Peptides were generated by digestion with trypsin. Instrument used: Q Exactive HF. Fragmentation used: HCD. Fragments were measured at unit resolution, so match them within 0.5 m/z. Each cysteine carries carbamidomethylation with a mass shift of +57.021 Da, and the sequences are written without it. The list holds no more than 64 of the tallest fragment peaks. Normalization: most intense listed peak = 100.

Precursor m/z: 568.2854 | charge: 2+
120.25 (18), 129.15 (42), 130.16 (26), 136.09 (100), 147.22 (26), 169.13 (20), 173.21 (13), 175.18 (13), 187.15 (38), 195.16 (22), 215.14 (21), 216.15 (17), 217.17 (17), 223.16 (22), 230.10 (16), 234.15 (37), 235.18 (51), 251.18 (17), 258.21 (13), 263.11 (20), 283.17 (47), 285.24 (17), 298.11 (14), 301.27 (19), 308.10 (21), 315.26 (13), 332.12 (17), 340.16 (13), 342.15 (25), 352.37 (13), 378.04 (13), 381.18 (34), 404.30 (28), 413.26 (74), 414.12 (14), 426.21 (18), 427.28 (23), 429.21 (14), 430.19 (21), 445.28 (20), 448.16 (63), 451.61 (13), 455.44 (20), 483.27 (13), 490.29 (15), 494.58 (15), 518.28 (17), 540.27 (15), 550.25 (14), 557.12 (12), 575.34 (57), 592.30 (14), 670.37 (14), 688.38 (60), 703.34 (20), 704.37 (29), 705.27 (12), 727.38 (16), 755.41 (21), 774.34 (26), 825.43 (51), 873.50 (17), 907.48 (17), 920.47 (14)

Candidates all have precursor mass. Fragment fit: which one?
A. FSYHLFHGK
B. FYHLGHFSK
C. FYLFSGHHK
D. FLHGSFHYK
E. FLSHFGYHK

Candidate B. Matching the b and y ions to the spectrum gives 5 for A, 13 for B, 6 for C, 5 for D and 3 for E.

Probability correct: 0.99
Marked peaks:
* 129.15 = y1-H2O+
* 136.09 = immonium Y
* 147.22 = y1+
* 234.15 = y2+
* 283.17 = a2+
* 381.18 = y3+
* 413.26 = y7++
* 430.19 = b3-H2O+
* 448.16 = b3+
* 518.28 = y4+
* 575.34 = y5+
* 670.37 = y6-H2O+
* 688.38 = y6+
* 727.38 = a6+
* 755.41 = b6+
* 825.43 = y7+